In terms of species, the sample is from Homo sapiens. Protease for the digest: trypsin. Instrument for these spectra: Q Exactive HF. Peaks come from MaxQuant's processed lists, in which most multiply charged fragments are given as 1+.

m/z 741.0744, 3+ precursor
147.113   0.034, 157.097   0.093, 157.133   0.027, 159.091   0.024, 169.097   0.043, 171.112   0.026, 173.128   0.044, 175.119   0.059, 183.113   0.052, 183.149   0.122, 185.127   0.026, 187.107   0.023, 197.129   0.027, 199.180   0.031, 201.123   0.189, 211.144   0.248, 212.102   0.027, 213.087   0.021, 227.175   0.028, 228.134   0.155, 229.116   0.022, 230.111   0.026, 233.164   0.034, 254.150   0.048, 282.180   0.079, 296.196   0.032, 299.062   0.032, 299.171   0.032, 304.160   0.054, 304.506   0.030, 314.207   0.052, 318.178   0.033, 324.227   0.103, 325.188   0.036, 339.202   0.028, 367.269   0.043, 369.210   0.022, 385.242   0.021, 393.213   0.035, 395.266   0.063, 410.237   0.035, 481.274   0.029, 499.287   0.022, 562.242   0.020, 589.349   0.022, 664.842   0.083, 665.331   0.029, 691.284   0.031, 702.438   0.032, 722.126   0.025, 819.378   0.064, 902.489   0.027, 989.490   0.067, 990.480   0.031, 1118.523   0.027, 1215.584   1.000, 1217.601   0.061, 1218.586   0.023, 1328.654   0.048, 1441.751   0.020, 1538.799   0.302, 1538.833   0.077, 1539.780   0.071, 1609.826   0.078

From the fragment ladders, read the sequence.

A neutral mass of 2220.201 Da follows from the precursor at m/z 741.0744 with charge 3+.

Reading the y ions from the C-terminus, with water plus a proton (19.018) as the start:
y1 175.119: +156.101 = R
y2 304.160: +129.041 = E
y4 562.242: +258.082 = maybe E + E
y5 691.284: +129.042 = E
y6 819.378: +128.094 = K
y8 989.490: +170.112 = possibly A + V, or G + L/I
y9 1118.523: +129.033 = E
y10 1215.584: +97.061 = P
y11 1328.654: +113.070 = L/I
y12 1441.751: +113.097 = L/I
y13 1538.799: +97.048 = P
y14 1609.826: +71.027 = A
Subtract the last y ion from the whole peptide (MH+): 611.38 = an unresolved gap

b ladder, read from the N-terminal end, beginning with a proton (1.007):
b? 157.097: +156.090 = possibly R, or G + V
b? 228.134: +71.037 = A
b? 299.171: +71.037 = A
b? 499.287: +200.116 = possibly L/I + S, or T + V

Given the precursor mass, the b ion at 499.287 and the y ion at 1609.826 break bonds that are 113.10 apart: L/I

These steps get as far as [156.090]AA[200.116]LAPLLPE[170.112]KE[258.082]ER, leaving the gaps open. Any L could be I.

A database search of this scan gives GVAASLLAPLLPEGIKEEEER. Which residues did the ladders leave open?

156.090 Da is GV, whose residues add up to 156.090.
200.116 Da is SL, whose residues add up to 200.116.
170.112 Da is GI, whose residues add up to 170.106.
258.082 Da is EE, whose residues add up to 258.085.
Peptide mass: 2220.200 Da (calculated).

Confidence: confident
Peak assignments:
157.097 → b2+
157.133 → internal LA-CO
169.097 → internal AP
171.112 → internal VA
173.128 → internal SL-CO
175.119 → y1+
183.113 → internal SL-H2O
183.149 → internal PL-CO
185.127 → internal LA
199.180 → internal LL-CO
201.123 → internal SL
211.144 → internal PL
212.102 → internal AAS-H2O
227.175 → internal LL
228.134 → b3+
230.111 → internal AAS
282.180 → internal LAP
296.196 → internal SLL-H2O
299.171 → b4+
304.160 → y2+
314.207 → internal SLL
324.227 → internal PLL
385.242 → internal ASLL
395.266 → internal LLAP
481.274 → b6-H2O+
499.287 → b6+
562.242 → y4+
664.842 → y11++
691.284 → y5+
819.378 → y6+
989.490 → y8+
1118.523 → y9+
1215.584 → y10+
1328.654 → y11+
1441.751 → y12+
1538.799 → y13+
1609.826 → y14+